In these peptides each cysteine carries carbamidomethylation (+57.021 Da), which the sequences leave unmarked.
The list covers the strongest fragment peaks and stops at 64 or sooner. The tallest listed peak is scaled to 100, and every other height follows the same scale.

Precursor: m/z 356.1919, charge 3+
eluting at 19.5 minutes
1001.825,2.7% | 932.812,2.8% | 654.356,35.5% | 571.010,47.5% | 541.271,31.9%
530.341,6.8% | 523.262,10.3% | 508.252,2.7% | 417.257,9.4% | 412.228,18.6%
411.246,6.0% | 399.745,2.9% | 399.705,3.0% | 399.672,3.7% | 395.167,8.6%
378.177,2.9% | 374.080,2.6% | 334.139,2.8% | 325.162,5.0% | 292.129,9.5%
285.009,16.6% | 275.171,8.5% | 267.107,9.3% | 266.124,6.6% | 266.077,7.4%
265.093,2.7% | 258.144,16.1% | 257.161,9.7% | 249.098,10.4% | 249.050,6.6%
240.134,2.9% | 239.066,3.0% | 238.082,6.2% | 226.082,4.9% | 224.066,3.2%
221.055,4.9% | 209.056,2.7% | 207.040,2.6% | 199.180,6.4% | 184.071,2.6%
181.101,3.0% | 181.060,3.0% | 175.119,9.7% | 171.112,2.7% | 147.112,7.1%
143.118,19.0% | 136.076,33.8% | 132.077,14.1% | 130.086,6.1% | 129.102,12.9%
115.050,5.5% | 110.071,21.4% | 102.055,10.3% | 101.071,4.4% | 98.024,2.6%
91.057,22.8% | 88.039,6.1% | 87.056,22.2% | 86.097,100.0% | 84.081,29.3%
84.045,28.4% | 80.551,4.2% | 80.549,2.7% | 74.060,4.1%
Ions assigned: y1 = 147.11; y1++ = 74.06; y2 = 275.17; y3 = 412.23; y4 = 541.27; y5 = 654.36; y1-H2O = 129.10; y1-NH3 = 130.09; y2-H2O = 257.16; y2-NH3 = 258.14; y4-H2O = 523.26; b2-NH3 = 226.08; a1 = 87.06; int(EHQ) = 395.17; int(IEHQ) = 508.25; imm(E-H2O) = 84.05; imm(K-NH3) = 84.08; imm(L/I) = 86.10; imm(Q) = 101.07; imm(E) = 102.06; imm(H) = 110.07
Candidates, best first:
- NQGLIEHQK: 0.99
Modifications: none
Precursor mass error: -2.7 ppm
Matched intensity: 54%
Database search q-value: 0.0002
Taxon: Schistosoma mansoni
Precursor neutral mass: 1065.554 Da
Order not shown by the fragments: N1-L4

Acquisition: The sample analysed here came from Schistosoma mansoni. Proteins were cut into peptides with trypsin. The instrument was Q Exactive HF.